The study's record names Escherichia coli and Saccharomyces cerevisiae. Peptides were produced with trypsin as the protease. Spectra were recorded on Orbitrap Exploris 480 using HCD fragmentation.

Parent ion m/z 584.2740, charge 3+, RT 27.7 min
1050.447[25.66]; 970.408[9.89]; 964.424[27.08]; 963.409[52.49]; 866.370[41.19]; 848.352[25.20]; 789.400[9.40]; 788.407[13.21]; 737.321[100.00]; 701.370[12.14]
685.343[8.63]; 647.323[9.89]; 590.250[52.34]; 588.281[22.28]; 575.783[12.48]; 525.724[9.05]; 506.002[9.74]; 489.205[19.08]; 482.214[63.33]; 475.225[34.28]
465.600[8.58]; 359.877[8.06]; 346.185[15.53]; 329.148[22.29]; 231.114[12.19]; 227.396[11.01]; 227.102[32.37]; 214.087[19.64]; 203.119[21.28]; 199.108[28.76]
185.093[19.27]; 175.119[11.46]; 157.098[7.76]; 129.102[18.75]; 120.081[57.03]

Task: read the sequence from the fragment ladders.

Precursor record: m/z 584.2740 | charge 3+ | neutral mass 1749.800 Da.

The y series is read from the C-terminus and starts from water plus a proton (19.018):
y1 175.119: +156.101 = R
y3 346.185: +171.066 = possibly G + N
y4 475.225: +129.040 = E
y5 590.250: +115.025 = D
y6 737.321: +147.071 = F
y7 866.370: +129.049 = E
y8 963.409: +97.039 = P
y9 1050.447: +87.038 = S
MH+ exceeds the last y ion by 700.36, corresponding to residues not identified by this step

b ladder as read from the N-terminus, with a proton (1.007) as the base:
b ion 489.205: +488.198 = residues not identified by this step
b ion 588.281: +99.076 = V
b ion 701.370: +113.089 = L/I
b ion 788.407: +87.037 = S

Sequence with mass gaps: [488.198]VLSPEFDE[171.066]R. Mass does not tell L from I, so L stands for either.

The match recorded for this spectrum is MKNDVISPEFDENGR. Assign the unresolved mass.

MKND accounts for the 488.198 gap (calc. 488.205).
NG accounts for the 171.066 gap (calc. 171.064).
Peptide mass: 1749.799 Da (calculated).

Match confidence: near certain
Peak labels:
120.081: Imm-F
157.098: int SP-CO
175.119: y1
185.093: int SP
199.108: int PE-CO
227.102: int PE
329.148: int NDV
346.185: y3
475.225: y4
482.214: y8²⁺
489.205: b4
525.724: y9²⁺
588.281: b5
590.250: y5
701.370: b6
737.321: y6
788.407: b7
848.352: y7-H2O
866.370: y7
963.409: y8
1050.447: y9